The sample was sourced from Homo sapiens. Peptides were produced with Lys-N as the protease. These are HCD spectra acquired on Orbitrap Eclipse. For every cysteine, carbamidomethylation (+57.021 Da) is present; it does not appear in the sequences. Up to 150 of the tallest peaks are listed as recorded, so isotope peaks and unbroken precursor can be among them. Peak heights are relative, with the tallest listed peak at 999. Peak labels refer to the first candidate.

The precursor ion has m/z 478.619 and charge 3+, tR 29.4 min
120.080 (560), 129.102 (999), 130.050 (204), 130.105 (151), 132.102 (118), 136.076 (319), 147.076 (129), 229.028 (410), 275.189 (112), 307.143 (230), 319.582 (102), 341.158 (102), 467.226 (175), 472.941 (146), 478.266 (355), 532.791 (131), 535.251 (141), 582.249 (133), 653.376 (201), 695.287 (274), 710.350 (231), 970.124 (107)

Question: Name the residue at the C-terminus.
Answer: It is glutamate (E).

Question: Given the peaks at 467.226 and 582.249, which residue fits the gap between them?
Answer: Spacing 115.023 -> aspartate (D), residue mass 115.027.

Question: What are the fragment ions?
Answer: y(3) +YRE (467.23), y(4) +D (582.25), y(5) +K (710.35), y(8)²⁺ +QLI (532.79), y(10)²⁺ +KL (653.38), b(2)²⁺ +KK (129.10), y(1)-H2O (130.05), prec-NH3³⁺ (472.94), immonium Y (136.08)

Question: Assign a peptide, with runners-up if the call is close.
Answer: KKLQLIKDYRE
Confidence in the match: 99%

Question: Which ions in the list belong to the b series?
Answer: b2.

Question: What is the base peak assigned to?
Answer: At m/z 129.102 the ion is b(2)²⁺, which denotes the first 2 residues (KK), charge 2+.

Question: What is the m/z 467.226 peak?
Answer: Ion: y(3). m/z: 467.226. Corresponds to the last 3 residues (YRE), charge 1+.